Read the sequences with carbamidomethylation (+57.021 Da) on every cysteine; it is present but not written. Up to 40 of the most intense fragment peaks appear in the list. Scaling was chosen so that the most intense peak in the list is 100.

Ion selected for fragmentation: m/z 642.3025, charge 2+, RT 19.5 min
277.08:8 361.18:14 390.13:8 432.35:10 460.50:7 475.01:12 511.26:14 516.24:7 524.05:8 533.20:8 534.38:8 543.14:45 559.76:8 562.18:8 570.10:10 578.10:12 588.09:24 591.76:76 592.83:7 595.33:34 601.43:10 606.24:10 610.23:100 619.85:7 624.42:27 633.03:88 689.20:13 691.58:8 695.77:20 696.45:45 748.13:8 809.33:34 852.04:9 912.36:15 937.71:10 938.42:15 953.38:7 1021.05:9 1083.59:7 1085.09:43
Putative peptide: TPM[+15.9949]ELTYAGER
How sure: confident
Mods: oxidation on M3
Calculated mass: 1282.5864 Da
Backbone bonds with an ion: 8 of 10
Taxon: Trichococcus patagoniensis
Neutral mass: 1282.590 Da
Annotated peaks: {"361.18": "y3", "432.35": "y4", "595.33": "y5", "696.45": "y6", "809.33": "y7", "938.42": "y8", "1085.09": "y9", "543.14": "y9++", "591.76": "y10++", "475.01": "b4", "588.09": "b5", "689.20": "b6", "578.10": "y5-NH3", "534.38": "y9-H2O++", "570.10": "b5-H2O", "633.03": "prec-H2O++"}

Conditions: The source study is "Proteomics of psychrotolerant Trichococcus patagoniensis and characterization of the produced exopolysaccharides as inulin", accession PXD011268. Sample: Trichococcus patagoniensis. The peptides come from proteins digested with trypsin. The fragmentation method was CID, and the measurements were made on LTQ Orbitrap. Fragments were measured at unit resolution, so match them within 0.5 m/z.